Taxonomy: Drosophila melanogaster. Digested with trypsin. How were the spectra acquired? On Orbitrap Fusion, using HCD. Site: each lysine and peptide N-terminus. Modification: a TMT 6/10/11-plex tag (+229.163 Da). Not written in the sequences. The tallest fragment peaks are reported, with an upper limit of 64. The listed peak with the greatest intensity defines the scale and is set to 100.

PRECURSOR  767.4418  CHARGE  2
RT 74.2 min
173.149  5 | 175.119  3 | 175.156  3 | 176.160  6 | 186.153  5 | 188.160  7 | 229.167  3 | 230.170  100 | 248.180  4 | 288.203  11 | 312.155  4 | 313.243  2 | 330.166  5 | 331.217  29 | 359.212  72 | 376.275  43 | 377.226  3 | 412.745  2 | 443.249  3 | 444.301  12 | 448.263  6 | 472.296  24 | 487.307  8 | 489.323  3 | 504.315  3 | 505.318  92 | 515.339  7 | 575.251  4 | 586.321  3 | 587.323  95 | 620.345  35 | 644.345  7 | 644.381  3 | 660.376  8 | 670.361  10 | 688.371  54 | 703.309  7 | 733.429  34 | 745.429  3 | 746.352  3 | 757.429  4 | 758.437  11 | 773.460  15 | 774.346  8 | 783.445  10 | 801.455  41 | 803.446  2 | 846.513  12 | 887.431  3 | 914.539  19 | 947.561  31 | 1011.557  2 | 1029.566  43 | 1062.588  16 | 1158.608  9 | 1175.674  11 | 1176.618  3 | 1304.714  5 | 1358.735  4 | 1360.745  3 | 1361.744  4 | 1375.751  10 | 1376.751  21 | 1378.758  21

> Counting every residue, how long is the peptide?
It has 9 residues.

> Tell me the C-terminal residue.
That is lysine (K).

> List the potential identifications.
EIDTIIDEK - 99%

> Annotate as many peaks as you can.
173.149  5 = ? | 175.119  3 = ? | 175.156  3 = ? | 176.160  6 = ? | 186.153  5 = ? | 188.160  7 = ? | 229.167  3 = ? | 230.170  100 = whole tag | 248.180  4 = ? | 288.203  11 = ? | 312.155  4 = int. IDT-H2O | 313.243  2 = ? | 330.166  5 = int. IDT | 331.217  29 = a1 | 359.212  72 = b1 | 376.275  43 = y1 | 377.226  3 = ? | 412.745  2 = ? | 443.249  3 = int. IDTI | 444.301  12 = a2 | 448.263  6 = ? | 472.296  24 = b2 | 487.307  8 = y2-H2O | 489.323  3 = ? | 504.315  3 = ? | 505.318  92 = y2 | 515.339  7 = ? | 575.251  4 = ? | 586.321  3 = ? | 587.323  95 = b3 | 620.345  35 = y3 | 644.345  7 = ? | 644.381  3 = ? | 660.376  8 = a4 | 670.361  10 = b4-H2O | 688.371  54 = b4 | 703.309  7 = ? | 733.429  34 = y4 | 745.429  3 = ? | 746.352  3 = ? | 757.429  4 = ? | 758.437  11 = parent-H2O++ | 773.460  15 = a5 | 774.346  8 = ? | 783.445  10 = b5-H2O | 801.455  41 = b5 | 803.446  2 = ? | 846.513  12 = y5 | 887.431  3 = ? | 914.539  19 = b6 | 947.561  31 = y6 | 1011.557  2 = b7-H2O | 1029.566  43 = b7 | 1062.588  16 = y7 | 1158.608  9 = b8 | 1175.674  11 = y8 | 1176.618  3 = ? | 1304.714  5 = ? | 1358.735  4 = ? | 1360.745  3 = ? | 1361.744  4 = ? | 1375.751  10 = ? | 1376.751  21 = ? | 1378.758  21 = ?

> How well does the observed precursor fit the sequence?
Theory gives m/z 767.4424; the error is then -0.8 ppm.